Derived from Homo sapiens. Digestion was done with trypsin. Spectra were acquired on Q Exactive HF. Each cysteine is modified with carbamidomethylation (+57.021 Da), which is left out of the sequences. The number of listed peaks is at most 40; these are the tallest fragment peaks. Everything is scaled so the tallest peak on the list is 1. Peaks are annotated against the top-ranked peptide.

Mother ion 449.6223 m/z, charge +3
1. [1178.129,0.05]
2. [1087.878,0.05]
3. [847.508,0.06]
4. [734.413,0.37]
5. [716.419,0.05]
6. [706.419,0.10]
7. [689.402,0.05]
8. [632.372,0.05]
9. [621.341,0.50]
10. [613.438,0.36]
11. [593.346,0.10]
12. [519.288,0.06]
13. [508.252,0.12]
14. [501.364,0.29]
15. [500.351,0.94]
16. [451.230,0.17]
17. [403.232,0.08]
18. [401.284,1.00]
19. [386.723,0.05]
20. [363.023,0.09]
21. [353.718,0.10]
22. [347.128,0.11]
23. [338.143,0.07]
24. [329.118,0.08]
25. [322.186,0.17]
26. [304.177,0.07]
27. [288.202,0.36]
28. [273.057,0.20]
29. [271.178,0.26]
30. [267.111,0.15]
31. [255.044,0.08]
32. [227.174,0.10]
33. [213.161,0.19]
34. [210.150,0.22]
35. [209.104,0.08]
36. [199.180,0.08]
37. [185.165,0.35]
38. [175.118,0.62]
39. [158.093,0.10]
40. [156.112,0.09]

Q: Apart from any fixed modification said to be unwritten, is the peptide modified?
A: No, there is none to report.

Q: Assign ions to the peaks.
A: 158.093 [y1-NH3], 175.118 [y1], 185.165 [int LV-CO], 199.180 [int LL-CO], 209.104 [int AH], 213.161 [int LV], 227.174 [int LL], 271.178 [y2-NH3], 288.202 [y2], 304.177 [b3-H2O], 322.186 [b3], 338.143 [int AHE], 401.284 [y3], 451.230 [b4], 500.351 [y4], 613.438 [y5], 621.341 [b6], 706.419 [a7], 716.419 [b7-H2O], 734.413 [b7], 847.508 [b8]

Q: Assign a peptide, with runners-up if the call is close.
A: LAHELGLLVILR, probability 0.99

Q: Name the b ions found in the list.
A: b3, b4, b6, b7 and b8.

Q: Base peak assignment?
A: mz=401.284; ion=y3; description=the last 3 residues (ILR), charge 1+